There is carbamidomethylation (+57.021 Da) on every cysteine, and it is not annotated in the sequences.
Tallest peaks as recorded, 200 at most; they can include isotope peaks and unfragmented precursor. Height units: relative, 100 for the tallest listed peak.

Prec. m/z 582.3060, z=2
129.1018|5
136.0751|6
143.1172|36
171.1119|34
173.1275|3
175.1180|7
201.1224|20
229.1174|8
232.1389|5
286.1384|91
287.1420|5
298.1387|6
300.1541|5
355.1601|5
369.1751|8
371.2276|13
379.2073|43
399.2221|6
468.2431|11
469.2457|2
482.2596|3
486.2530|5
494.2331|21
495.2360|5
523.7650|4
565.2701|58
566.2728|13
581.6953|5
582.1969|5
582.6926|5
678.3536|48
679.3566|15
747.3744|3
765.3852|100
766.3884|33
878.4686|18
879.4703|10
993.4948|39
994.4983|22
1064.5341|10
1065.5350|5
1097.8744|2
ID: VADLSLADFGR, secure
Formula: C51H82N14O17 | Matched intensity: 93% | Backbone bonds with an ion: 10 of 10 | From protein: Adenosylhomocysteinase (ahcY, A4ZHR8) | Protein positions: 16-26 | Protein's organism: Mycolicibacterium smegmatis | Observed mass: 1162.597 Da
Interpreted peaks:
143.1172,a(2)
171.1119,b(2)
173.1275,internal LS-CO
175.1180,y(1)
201.1224,internal LS
229.1174,internal DL
232.1389,y(2)
286.1384,b(3)
287.1420,b(3) iso1
300.1541,internal ADL
371.2276,a(4)
379.2073,y(3)
399.2221,b(4)
468.2431,b(5)-H2O
469.2457,b(5)-H2O iso1
486.2530,b(5)
494.2331,y(4)
495.2360,y(4) iso1
523.7650,y(10)-H2O^2+
565.2701,y(5)
566.2728,y(5) iso1
678.3536,y(6)
679.3566,y(6) iso1
747.3744,y(7)-H2O
765.3852,y(7)
766.3884,y(7) iso1
878.4686,y(8)
879.4703,y(8) iso1
993.4948,y(9)
994.4983,y(9) iso1
1064.5341,y(10)
1065.5350,y(10) iso1

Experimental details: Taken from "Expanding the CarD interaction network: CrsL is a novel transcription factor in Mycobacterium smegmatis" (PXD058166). The sample is from Mycolicibacterium smegmatis. Sample details: material: cells; genotype: CarD-FLAG; treatment: anhydrotetracycline induction; dose: 1 ng/mL anhydrotetracycline; time: stationary phase (24 h); medium: Middlebrook 7H9 with 0.2% glycerol and 0.05% Tween 80; extract: anti-FLAG immunoprecipitation eluate. Digestion enzyme: trypsin. For these measurements the instrument was Orbitrap Fusion Lumos and fragmentation was done by HCD.